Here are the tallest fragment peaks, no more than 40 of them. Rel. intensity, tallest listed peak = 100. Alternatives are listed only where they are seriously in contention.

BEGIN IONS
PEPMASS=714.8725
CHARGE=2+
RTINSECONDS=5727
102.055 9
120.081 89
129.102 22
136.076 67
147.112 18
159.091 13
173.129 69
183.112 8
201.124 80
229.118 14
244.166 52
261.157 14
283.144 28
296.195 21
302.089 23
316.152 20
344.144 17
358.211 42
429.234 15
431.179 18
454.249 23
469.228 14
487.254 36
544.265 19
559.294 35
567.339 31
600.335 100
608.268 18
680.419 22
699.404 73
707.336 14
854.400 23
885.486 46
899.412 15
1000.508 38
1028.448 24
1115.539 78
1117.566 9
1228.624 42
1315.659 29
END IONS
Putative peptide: LSLDDWVLENPK, 99%
Modified residues: none; Theoretical neutral mass: 1427.7296 Da; Precursor mass error: +0.6 ppm; Intensity explained: 66%; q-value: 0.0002; Precursor neutral mass: 1427.730 Da; Order not shown by the fragments: none
Explained peaks:
102.055,imm. E
129.102,y1-H2O
147.112,y1
159.091,imm. W
173.129,a2
183.112,b2-H2O
201.124,b2
229.118,int. LD
244.166,y2
296.195,b3-H2O
316.152,int. SLD
344.144,int. LDD
358.211,y3
429.234,b4
431.179,int. SLDD
487.254,y4
544.265,b5
600.335,y5
699.404,y6
885.486,y7
1000.508,y8
1115.539,y9
1228.624,y10
1315.659,y11

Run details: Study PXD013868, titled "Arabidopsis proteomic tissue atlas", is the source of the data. Organism(s): Arabidopsis thaliana. Sample details: strain: Columbia-0; genotype: wild type. Proteins were cut into peptides with trypsin. Setup: Q Exactive HF, HCD.